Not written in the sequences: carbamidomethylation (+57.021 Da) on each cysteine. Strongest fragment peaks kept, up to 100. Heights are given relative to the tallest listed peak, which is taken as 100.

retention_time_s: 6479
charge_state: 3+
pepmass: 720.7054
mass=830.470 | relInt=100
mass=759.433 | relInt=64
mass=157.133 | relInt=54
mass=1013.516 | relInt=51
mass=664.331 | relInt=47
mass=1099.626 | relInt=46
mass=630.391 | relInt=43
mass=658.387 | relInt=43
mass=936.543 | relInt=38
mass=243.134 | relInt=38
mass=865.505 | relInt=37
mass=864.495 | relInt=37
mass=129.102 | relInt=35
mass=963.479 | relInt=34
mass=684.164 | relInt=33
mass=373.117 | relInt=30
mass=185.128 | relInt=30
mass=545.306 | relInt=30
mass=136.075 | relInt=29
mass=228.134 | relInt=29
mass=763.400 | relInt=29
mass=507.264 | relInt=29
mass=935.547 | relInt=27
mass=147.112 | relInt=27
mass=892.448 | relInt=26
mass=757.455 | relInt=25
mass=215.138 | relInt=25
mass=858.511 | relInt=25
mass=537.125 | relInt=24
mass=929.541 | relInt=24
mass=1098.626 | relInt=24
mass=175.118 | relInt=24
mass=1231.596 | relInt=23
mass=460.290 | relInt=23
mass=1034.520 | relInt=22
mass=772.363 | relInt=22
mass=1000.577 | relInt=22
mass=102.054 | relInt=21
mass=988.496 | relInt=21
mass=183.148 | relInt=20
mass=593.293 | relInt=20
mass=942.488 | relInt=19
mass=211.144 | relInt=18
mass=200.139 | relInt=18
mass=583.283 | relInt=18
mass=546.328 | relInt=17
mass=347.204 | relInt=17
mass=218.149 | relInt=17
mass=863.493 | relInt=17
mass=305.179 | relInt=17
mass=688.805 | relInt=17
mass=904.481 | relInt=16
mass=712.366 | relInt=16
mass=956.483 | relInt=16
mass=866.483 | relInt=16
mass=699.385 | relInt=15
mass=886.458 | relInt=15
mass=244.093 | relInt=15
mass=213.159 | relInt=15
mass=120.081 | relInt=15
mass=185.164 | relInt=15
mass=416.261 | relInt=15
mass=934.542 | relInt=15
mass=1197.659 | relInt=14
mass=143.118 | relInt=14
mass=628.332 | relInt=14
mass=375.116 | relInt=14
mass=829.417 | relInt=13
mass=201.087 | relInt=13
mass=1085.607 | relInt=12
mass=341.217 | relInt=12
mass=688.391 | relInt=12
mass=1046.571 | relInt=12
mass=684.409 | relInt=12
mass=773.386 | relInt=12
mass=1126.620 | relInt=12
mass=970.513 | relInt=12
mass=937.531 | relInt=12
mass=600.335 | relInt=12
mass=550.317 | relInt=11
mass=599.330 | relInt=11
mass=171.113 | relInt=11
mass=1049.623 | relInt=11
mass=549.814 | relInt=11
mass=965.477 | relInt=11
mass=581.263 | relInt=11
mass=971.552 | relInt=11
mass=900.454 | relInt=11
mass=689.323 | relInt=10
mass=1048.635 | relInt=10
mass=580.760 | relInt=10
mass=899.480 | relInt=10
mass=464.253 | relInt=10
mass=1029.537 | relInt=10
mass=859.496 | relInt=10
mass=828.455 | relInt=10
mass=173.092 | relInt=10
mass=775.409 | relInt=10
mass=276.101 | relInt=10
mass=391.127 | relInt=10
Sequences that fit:
1. AISEQVKQEIAAEVAEM(ox)VAK, probability 0.90
Chemical formula: C92H158N24O33S; Calculated monoisotopic mass: 2159.1144 Da; Error: -9.3 ppm; Explained intensity: 28%; Cleavages seen: 12 of 19; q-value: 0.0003; Taxon: Bacteroides intestinalis; Residues the ladder does not order: A1-I2, S3-V6, K7-E9, M17-V18
What each peak is: 102.054 is Imm-E; 129.102 is y1-H2O; 147.112 is y1; 157.133 is a2; 185.128 is b2; 200.139 is y2-H2O; 218.149 is y2; 464.253 is y4; 507.264 is b9^2; 593.293 is y5; 599.330 is b11^2; 600.335 is a6; 628.332 is b6; 664.331 is y6; 763.400 is y7; 775.409 is b15-H2O^2; 866.483 is b8-H2O; 892.448 is y8; 899.480 is y9-CH4SO; 963.479 is y9; 970.513 is y10-CH4SO; 988.496 is y18^2; 1013.516 is b9; 1034.520 is y10; 1126.620 is b10; 1197.659 is b11

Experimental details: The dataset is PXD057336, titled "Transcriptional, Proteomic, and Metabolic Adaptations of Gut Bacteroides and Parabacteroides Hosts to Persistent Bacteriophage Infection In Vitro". Protein digestion was performed with trypsin. The fragmentation method was HCD, and the measurements were made on Orbitrap Exploris 480.